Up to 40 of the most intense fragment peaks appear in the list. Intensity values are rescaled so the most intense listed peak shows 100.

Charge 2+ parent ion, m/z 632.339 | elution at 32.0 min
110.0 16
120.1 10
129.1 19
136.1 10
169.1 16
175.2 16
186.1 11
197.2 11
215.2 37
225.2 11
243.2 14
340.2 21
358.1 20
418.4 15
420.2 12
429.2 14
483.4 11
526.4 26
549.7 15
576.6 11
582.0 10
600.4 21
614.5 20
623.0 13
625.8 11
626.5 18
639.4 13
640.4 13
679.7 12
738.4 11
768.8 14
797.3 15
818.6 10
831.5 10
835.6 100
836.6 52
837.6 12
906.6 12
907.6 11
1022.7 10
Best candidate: ELN[Deamidated]APVIVHDR [very strong]
Chemical formula: C55H90N16O18 | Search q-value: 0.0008 | Protein: Photosensitized INA-labeled protein PHIL1 (PHIL1, A0A125YLV0) | Location: 43-53 | Protein's organism: Toxoplasma gondii | Neutral mass: 1262.663 Da | Order taken from the database: E1-L2, P5-V6, V8-D10
What each peak is: {"175.2": "y1", "526.4": "y4", "639.4": "y5", "835.6": "y7", "418.4": "y7 2+", "906.6": "y8", "243.2": "b2", "358.1": "b3", "429.2": "b4", "225.2": "b2-H2O", "340.2": "b3-H2O", "215.2": "a2", "738.4": "b7 or y6", "110.0": "Imm-H", "836.6": "y7 M+1"}

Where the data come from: Species sampled: Toxoplasma gondii. Peptides were produced with trypsin as the protease. MS used: Orbitrap Eclipse. MS2 resolution: low (0.5 m/z tolerance).